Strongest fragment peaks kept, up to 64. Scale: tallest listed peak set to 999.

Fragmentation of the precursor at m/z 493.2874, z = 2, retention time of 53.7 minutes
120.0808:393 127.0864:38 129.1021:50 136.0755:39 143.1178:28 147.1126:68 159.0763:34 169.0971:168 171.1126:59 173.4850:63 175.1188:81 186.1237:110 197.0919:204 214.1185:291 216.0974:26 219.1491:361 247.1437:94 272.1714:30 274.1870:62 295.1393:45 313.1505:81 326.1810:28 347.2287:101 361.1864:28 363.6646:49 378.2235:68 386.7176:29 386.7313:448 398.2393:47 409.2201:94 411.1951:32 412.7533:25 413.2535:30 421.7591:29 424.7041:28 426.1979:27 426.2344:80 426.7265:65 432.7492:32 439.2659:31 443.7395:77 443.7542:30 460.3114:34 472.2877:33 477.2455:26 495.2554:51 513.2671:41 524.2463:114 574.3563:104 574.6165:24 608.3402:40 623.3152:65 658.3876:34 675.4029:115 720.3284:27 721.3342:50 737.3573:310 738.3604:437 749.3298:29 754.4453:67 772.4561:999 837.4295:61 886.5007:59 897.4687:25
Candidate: VNPTNISLK
How sure: almost certain
PTMs: none
Monoisotopic mass: 984.5604 Da
Error: -0.2 ppm
Explained intensity: 46%
Backbone bonds with an ion: 7 of 8
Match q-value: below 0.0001
Protein match: Translation initiation factor eIF2B subunit alpha (CHLRE_16g687518v5, A0A2K3CW67)
Position in protein: 90-98
Precursor neutral mass: 984.560 Da
Residues the ladder does not order: S7-L8
Ion assignments: 772.4561 y7, 386.7313 y7 2+, 214.1185 b2, 197.0919 b2-NH3, 675.4029 y6, 186.1237 a2, 574.3563 y5, 347.2287 y3, 313.1505 int NPT, 426.2344 int PTNI, 147.1126 y1, 754.4453 y7-H2O, 886.5007 y8, 129.1021 y1-H2O, 295.1393 int NPT-H2O, 513.2671 int PTNIS, 460.3114 y4, 443.7542 y8 2+, 216.0974 int TN

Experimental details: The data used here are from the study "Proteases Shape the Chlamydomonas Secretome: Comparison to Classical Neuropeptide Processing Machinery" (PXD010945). Source organism: Chlamydomonas reinhardtii. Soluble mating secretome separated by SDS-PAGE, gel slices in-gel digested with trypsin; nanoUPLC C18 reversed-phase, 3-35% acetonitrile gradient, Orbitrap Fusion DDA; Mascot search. Sample conditions: material: soluble secretome of mating gametes; extract: SDS-PAGE gel slice, tryptic digest. Proteins were cut into peptides with trypsin. Instrument of acquisition: Orbitrap Fusion.